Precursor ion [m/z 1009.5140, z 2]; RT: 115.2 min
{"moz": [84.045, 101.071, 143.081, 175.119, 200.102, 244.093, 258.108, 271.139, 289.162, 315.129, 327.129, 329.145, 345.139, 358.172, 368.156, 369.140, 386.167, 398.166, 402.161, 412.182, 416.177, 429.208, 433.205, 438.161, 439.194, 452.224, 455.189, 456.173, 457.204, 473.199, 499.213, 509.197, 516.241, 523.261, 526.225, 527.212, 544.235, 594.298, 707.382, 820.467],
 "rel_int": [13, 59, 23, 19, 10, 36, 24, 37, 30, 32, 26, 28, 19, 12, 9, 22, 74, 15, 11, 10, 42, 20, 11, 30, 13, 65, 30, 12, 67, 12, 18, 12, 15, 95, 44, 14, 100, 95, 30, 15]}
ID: AAQDASPELSEVLLAAYNR
Match confidence: 99%
Formula: C87H140N24O31
Precursor error: +0.9 ppm
Explained intensity: 77%
Backbone bonds with an ion: 12 of 18
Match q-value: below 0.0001
From protein: Fatty acid synthase subunit beta, fungi type (CNAG_02099, J9VVH4)
Location: 88-106
Order not fixed by the main ion series: P7-V12
Peak labels:
175.119,y1
289.162,y2
452.224,y3
523.261,y4
594.298,y5
707.382,y6
820.467,y7
143.081,b2
271.139,b3
386.167,b4
457.204,b5
544.235,b6
368.156,b4-H2O
369.140,b4-NH3
439.194,b5-H2O
526.225,b6-H2O
527.212,b6-NH3
358.172,a4
429.208,a5
516.241,a6
200.102,AQ internal
244.093,QD internal
315.129,AQD internal
402.161,QDAS internal
84.045,imm. E-H2O
101.071,imm. Q

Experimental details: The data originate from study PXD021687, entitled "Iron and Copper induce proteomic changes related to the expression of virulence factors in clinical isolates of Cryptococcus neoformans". Sample origin: Cryptococcus neoformans VNI. The sample: strain: clinical isolate 2807 (VNI); material: cytoplasmic protein extract of yeast cells; medium: minimal medium. The digestion used trypsin. Which instrument? Q Exactive HF.